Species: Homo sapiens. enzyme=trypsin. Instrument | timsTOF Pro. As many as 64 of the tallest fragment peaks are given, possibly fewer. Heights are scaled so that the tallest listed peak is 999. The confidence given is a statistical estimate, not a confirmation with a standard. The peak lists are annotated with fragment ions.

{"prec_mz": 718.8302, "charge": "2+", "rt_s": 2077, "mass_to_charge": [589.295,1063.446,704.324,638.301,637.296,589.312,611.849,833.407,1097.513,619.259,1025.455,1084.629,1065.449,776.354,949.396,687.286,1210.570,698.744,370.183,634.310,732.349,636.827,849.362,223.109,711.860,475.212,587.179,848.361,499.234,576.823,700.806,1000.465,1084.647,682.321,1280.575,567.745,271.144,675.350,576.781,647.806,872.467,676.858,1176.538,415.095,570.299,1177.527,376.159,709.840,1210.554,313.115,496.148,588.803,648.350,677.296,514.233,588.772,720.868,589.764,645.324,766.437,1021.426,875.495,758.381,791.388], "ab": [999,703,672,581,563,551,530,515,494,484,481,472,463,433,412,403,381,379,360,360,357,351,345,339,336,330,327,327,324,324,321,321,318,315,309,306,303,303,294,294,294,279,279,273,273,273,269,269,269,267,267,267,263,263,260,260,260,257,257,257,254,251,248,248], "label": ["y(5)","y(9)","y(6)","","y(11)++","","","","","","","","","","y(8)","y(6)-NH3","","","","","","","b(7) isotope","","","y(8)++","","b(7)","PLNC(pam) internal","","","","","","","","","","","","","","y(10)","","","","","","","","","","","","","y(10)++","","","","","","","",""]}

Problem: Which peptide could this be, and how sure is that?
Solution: YPLNC(pam)ADPTSER, 0.99

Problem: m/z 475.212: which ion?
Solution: Ion: y(8)++. m/z: 475.212. Corresponds to the last 8 residues (CADPTSER), charge 2+.

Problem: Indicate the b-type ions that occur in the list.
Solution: b7.

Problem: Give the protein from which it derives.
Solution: Tyrosine-protein phosphatase non-receptor type 11 (PTPN11, Q06124), residues 100 to 111.

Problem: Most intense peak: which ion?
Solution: m/z 589.295 = y(5); the last 5 residues (PTSER), charge 1+.